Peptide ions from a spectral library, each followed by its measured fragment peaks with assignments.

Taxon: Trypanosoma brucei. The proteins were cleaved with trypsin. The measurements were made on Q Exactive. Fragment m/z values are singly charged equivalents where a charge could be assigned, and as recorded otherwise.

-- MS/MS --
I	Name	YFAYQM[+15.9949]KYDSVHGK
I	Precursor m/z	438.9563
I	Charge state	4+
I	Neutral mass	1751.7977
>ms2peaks
100.076/5% 101.071/7%[immonium Q] 102.055/3% 110.072/14%[immonium H] 119.050/6% 120.081/51%[immonium F] 129.103/16%[y1-H2O] 130.087/9%[y1-NH3] 136.076/100%[immonium Y] 143.118/3%
145.098/7% 147.044/3% 147.113/10%[y1] 173.092/5% 173.129/3% 175.120/11% 181.097/4% 185.165/3% 187.145/4% 191.118/6%
197.129/3% 204.135/8%[y2] 207.113/12% 219.149/4% 274.187/9% 283.145/15%[a2] 286.151/2% 292.130/2%[internal YQ] 326.653/3% 341.193/11%[y3]
375.233/3% 408.698/3% 483.267/3% 487.704/3% 504.277/3% 504.728/2% 515.258/9% 527.293/4%[y5] 543.352/3% 582.340/4%
595.785/3%[y10-H2O²⁺] 603.351/4% 615.358/4% 632.331/4% 640.405/6% 642.325/2%[y6] 732.292/10% 749.315/22% 771.349/11% 805.385/9%[y7]
813.372/9% 831.387/19% 846.334/5% 863.360/4% 876.530/3% 880.387/3% 933.471/3%[y8] 991.422/3% 1104.507/2% 1127.557/10%
1161.524/3% 1178.546/5% 1191.552/7%[y10-NH3] 1307.640/3%[y11-CH4SO]
Probability: 99%

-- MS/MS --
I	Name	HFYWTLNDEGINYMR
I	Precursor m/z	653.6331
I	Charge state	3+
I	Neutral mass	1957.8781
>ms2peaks
101.072/10% 102.056/17%[immonium E] 110.072/42%[immonium H] 120.081/51%[immonium F] 129.103/21% 130.066/35% 130.087/10% 136.076/30%[immonium Y] 143.118/15%[internal GI-CO] 147.113/17%
157.134/9% 159.092/17%[immonium W] 166.062/7% 169.134/8% 171.113/6%[internal GI] 175.120/26%[y1] 185.129/13% 187.071/6%[internal EG] 187.145/6%[internal TL-CO] 191.118/14%
197.130/6%[internal TL-H2O] 199.181/8% 215.139/6%[internal TL] 217.082/6% 228.135/9%[internal LN] 230.078/12%[internal ND] 237.135/12% 257.141/21%[a2] 276.155/7% 285.134/46%[b2]
289.134/5%[y2-NH3] 306.160/11%[y2] 322.156/6% 343.163/5%[internal LND] 430.188/24%[b3-H2O] 448.198/20%[b3] 469.224/15%[y3] 516.294/27% 560.279/12% 566.239/11%[y4-NH3]
583.267/79%[y4] 588.259/13% 606.277/13% 615.364/12% 634.275/12%[b4] 659.348/7% 696.352/17%[y5] 717.314/43%[b5-H2O] 735.328/27%[b5] 753.372/100%[y6]
822.411/6% 830.395/9%[b6-H2O] 842.493/10% 848.414/13%[b6] 864.404/6%[y7-H2O] 865.395/8%[y7-NH3] 882.415/34%[y7] 997.440/27%[y8] 1077.475/10%[b8] 1094.446/8%
1111.487/29%[y9] 1341.607/6% 1537.729/8% 1665.818/8%
Probability: 99%

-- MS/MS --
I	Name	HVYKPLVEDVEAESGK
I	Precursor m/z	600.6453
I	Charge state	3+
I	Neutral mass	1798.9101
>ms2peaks
101.071/13% 102.056/23%[immonium E] 110.072/83%[immonium H] 120.081/22% 129.102/100%[y1-H2O] 130.087/21%[y1-NH3] 136.076/51%[immonium Y] 141.103/19% 147.113/35%[y1] 157.097/8%
157.134/9% 169.097/13% 173.092/9% 175.119/33% 183.150/27% 185.092/22% 185.165/13% 186.123/9%[y2-H2O] 200.102/8% 200.140/34%
201.123/16% 204.134/14%[y2] 209.140/47%[a2] 211.144/22% 213.087/8% 217.137/13% 218.149/9% 228.134/10% 229.118/9% 237.135/39%[b2]
239.113/10% 244.165/9% 249.160/14% 255.145/14% 291.166/40%[y3] 310.159/27% 344.182/9% 422.229/13% 484.770/10% 491.247/21%[y5]
525.282/10% 575.278/13% 577.291/14% 592.303/11% 620.292/31%[y6] 629.299/8% 646.332/10%[b11-H2O²⁺] 674.343/15% 710.434/24%[a6] 719.366/16%[y7]
738.425/15%[b6] 809.505/39%[a7] 834.388/22%[y8] 837.496/18%[b7] 843.452/22% 844.454/76% 887.452/8% 963.426/43%[y9] 1062.484/13%[y10] 1063.506/8%
1065.586/34% 1081.568/16%[b9] 1272.636/32%[y12] 1273.613/12%
Probability: 99%